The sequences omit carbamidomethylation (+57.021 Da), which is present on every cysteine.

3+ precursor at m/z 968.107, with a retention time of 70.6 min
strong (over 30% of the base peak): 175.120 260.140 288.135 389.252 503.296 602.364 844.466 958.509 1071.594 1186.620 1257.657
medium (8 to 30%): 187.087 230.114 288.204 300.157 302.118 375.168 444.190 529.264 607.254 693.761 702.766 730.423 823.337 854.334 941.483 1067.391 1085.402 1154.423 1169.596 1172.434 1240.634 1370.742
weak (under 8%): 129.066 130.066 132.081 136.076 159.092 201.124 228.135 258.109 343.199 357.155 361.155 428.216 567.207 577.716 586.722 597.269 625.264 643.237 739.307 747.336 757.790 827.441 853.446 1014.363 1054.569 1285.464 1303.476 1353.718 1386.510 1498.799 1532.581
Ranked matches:
1. TWSSYNDCASMTQLADLNNQVNTLR - very strong
Elemental formula: C120H188N36O44S2
Monoisotopic mass: 2901.3022 Da
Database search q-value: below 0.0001
Measured neutral mass: 2901.299 Da
Fragment ions:
958.509,y8
503.296,y4
1186.620,y10
1257.657,y11
288.135,b2
844.466,y7
260.140,a2
602.364,y5
175.120,y1
1071.594,y9
389.252,y3
230.114,int. TQ
730.423,y6
288.204,y2
1370.742,y12
1240.634,y11-NH3
1169.596,y10-NH3
941.483,y8-NH3
1154.423,b10-H2O
375.168,b3
1172.434,b10
854.334,b7
300.157,int. LAD
1085.402,b9
444.190,b4-H2O
607.254,b5-H2O
1067.391,b9-H2O
1285.464,b11-H2O
1054.569,y9-NH3
1303.476,b11
159.092,imm(W)
739.307,b6
827.441,y7-NH3
343.199,int. TQL
428.216,int. QLAD
136.076,imm(Y)
625.264,b5
357.155,b3-H2O
1353.718,y12-NH3
1532.581,b13
1386.510,b12-H2O
1014.363,b8
361.155,int. MTQ
597.269,a5
228.135,int. LN
1498.799,y13

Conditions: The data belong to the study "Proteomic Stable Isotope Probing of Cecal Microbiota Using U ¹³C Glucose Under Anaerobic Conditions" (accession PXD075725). Experimental condition: organism: mouse cecal microbiota; treatment: 100% U-13C glucose labelling; medium: deoxygenated M9 medium with 0.3 g/L sodium thioglycolate; setting: anaerobic incubation. For digestion, trypsin was used. Spectra from Orbitrap Fusion Lumos, fragmentation method HCD.